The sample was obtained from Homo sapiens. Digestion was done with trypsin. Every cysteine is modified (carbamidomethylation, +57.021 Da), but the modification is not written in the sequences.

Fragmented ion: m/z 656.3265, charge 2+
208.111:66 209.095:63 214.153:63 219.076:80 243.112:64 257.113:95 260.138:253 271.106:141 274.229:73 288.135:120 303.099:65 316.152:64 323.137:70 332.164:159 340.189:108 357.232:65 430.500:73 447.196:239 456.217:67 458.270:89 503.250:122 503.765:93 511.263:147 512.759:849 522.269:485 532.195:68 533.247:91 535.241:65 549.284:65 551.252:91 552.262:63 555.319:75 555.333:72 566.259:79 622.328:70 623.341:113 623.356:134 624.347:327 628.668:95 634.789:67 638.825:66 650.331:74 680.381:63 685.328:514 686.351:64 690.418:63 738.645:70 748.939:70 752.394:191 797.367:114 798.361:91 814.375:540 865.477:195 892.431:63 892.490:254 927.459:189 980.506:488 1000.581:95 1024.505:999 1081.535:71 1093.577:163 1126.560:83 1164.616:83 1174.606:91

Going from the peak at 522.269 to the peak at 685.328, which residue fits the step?
Observed difference: 163.059. Matching residue: tyrosine (Y). Residue mass: 163.063.

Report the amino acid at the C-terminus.
K, lysine.

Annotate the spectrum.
{"y8": 1024.505, "y8 2+": 512.759, "y6": 814.375, "y5": 685.328, "y4": 522.269, "a2": 260.138, "y7": 927.459, "internal PIEY": 503.250, "b2": 288.135, "internal PIE": 340.189}

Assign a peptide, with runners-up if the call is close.
1) WTPIEYFNNK (prob. 85%)
2) another sequence or form (prob. 15%)

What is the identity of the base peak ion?
m/z: 1024.505 | Ion: y8 | Description: the last 8 residues (PIEYFNNK), charge 1+

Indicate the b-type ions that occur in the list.
b2.

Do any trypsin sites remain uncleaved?
No, none.

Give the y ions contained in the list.
y4, y5, y6, y7 and y8.